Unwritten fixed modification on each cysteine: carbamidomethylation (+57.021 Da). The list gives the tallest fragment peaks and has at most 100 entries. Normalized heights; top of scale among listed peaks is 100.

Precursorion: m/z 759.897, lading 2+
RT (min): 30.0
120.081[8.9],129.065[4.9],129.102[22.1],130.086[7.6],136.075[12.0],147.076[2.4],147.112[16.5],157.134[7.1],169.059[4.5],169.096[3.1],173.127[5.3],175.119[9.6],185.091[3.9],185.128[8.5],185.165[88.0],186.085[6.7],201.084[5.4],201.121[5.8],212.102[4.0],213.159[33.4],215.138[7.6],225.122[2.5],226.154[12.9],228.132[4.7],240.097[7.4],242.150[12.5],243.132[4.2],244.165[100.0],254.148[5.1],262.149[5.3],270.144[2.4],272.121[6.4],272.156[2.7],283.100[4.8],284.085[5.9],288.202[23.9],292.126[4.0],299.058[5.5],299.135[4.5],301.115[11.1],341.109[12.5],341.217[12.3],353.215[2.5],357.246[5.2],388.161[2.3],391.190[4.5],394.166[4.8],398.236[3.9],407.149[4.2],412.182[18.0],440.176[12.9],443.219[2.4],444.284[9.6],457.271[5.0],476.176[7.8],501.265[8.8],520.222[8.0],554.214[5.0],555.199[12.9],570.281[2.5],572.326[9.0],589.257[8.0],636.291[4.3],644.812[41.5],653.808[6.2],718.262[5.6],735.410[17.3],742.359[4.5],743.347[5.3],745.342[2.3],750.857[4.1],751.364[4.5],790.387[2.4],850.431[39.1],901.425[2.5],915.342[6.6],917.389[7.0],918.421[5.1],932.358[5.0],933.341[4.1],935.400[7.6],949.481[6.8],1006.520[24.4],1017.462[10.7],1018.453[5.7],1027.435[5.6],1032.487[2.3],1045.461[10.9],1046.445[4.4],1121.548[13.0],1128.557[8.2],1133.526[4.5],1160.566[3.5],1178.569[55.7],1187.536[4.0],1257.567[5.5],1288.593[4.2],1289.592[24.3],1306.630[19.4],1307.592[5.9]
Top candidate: VIQGDGVDYQSIPK
Match probability: 99%
Alternatives: none
Modifications: none | Monoisotopic mass: 1517.7726 Da | Explained intensity: 60% | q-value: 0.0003 | Neutral mass: 1517.779 Da | Stretches of unproven order: V1-I2, Y9-Q10
Explained peaks: 129.102 = y1-18 | 130.086 = y1-17 | 136.075 = imm(Y) | 147.112 = y1 | 173.127 = internal-SI-28 | 185.165 = a2 | 186.085 = internal-QG | 201.121 = internal-SI | 213.159 = b2 | 226.154 = y2-18 | 242.150 = internal-IQ | 244.165 = y2 | 292.126 = internal-YQ | 301.115 = internal-QGD | 341.217 = b3 | 357.246 = y3 | 398.236 = b4 | 444.284 = y4 | 570.281 = b6 | 644.812 = y12-18^2 | 653.808 = y12^2 | 735.410 = y6 | 850.431 = y7 | 949.481 = y8 | 1006.520 = y9 | 1121.548 = y10 | 1160.566 = y11-18 | 1178.569 = y11 | 1288.593 = y12-18 | 1289.592 = y12-17 | 1306.630 = y12

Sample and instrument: The peptides result from digestion with trypsin. Fragment ions were generated by HCD.